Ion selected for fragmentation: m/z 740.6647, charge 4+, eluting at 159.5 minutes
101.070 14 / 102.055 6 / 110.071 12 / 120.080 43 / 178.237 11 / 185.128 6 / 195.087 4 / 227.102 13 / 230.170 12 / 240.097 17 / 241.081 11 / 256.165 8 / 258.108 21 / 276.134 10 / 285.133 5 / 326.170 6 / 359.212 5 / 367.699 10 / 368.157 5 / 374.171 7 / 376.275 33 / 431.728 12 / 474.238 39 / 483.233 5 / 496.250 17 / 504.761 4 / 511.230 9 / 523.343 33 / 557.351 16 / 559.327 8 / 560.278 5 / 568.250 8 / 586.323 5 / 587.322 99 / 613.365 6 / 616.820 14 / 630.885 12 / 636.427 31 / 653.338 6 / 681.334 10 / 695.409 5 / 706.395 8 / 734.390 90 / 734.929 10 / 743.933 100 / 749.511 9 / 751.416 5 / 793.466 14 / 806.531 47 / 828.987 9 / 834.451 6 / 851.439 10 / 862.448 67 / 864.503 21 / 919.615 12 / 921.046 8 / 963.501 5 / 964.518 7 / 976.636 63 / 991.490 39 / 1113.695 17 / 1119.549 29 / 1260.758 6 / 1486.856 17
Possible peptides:
1. (tmt)-EDIFQEQLAAVPEFHGLGLLFK(tmt), probability 99%
Mods: a TMT 6/10/11-plex tag on the N-terminus and a TMT 6/10/11-plex tag on K22
Chemical formula: C134[13C]8H217N29[15N]2O37
Calculated monoisotopic mass: 2958.6261 Da
Mass error: +1.2 ppm
Bond coverage: 21 of 21
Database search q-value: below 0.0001
Source protein: Coatomer subunit gamma (COPG1, A0ABI7WWC1)
Peak assignments:
y1 376.275
y2 523.343
y3 636.427
y4 749.511
y5 806.531
y6 919.615
y7 976.636
y8 1113.695
y8++ 557.351
y9 1260.758
y9++ 630.885
y10++ 695.409
y11 1486.856
y11++ 743.933
y12++ 793.466
y13++ 828.987
y14++ 864.503
y15++ 921.046
b1 359.212
b2 474.238
b3 587.322
b4 734.390
b5 862.448
b6 991.490
b7 1119.549
y11-H2O++ 734.929
a3 559.327
a4 706.395
a5 834.451
a6 963.501
int LA 185.128
int HG 195.087
int PE 227.102
int QE-H2O 240.097
int LAA 256.165
int QE 258.108
int FQ 276.134
int FH 285.133
int VPE 326.170
int PEF 374.171
int PEFH 511.230
int PEFHG 568.250
int PEFHGL 681.334
imm Q 101.070
imm E 102.055
imm H 110.071
imm F 120.080
intact tag 230.170

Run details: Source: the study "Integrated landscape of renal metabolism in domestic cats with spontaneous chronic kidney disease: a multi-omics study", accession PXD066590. organism=Felis catus. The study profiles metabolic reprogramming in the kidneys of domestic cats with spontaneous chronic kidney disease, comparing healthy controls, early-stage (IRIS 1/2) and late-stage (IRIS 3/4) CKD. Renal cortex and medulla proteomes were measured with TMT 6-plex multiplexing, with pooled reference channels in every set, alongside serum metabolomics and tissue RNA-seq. Experimental condition: material: kidney cortex. Proteolysis: trypsin. Analysis was carried out on Orbitrap Fusion Lumos.